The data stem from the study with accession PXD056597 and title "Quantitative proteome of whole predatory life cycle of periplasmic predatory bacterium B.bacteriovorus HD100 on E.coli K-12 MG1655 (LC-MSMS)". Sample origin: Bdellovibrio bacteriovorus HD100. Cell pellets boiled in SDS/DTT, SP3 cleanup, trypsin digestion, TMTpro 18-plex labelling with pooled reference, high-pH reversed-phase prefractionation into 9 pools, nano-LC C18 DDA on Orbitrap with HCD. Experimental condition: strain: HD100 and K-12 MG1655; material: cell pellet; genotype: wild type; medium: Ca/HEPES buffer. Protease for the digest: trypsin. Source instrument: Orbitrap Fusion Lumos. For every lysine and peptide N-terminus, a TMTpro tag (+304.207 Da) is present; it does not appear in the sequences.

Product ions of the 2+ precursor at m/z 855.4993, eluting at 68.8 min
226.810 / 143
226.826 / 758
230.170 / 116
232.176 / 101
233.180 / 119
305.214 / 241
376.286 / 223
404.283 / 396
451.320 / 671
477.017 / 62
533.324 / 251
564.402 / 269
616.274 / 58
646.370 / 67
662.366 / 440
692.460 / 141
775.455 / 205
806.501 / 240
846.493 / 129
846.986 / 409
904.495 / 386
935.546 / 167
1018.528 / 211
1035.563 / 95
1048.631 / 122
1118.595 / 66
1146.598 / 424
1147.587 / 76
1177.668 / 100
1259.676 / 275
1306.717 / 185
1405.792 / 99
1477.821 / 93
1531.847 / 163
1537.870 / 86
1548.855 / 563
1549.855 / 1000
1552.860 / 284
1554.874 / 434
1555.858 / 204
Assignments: 305.214 whole tag, 376.286 a1+, 404.283 b1+, 451.320 y1+, 533.324 b2+, 564.402 y2+, 662.366 b3+, 692.460 y3+, 775.455 b4+, 806.501 y4+, 846.493 prec-H2O++, 846.986 prec-NH3++, 904.495 b5+, 935.546 y5+, 1018.528 b6+, 1048.631 y6+, 1118.595 a7+, 1146.598 b7+, 1177.668 y7+, 1259.676 b8+, 1306.717 y8+
Ranked matches:
1. VEELENQLK, near certain, 99%
Modifications: only the fixed ones; Molecular formula: C63[13C]14H130N14[15N]4O24; Precursor error: -0.9 ppm; Bond coverage: 8 of 8; Protein match: Microtubule binding protein (Bd1167, Q6MNS1); Position in protein: 60-68; Neutral mass: 1708.984 Da; Order not shown by the fragments: none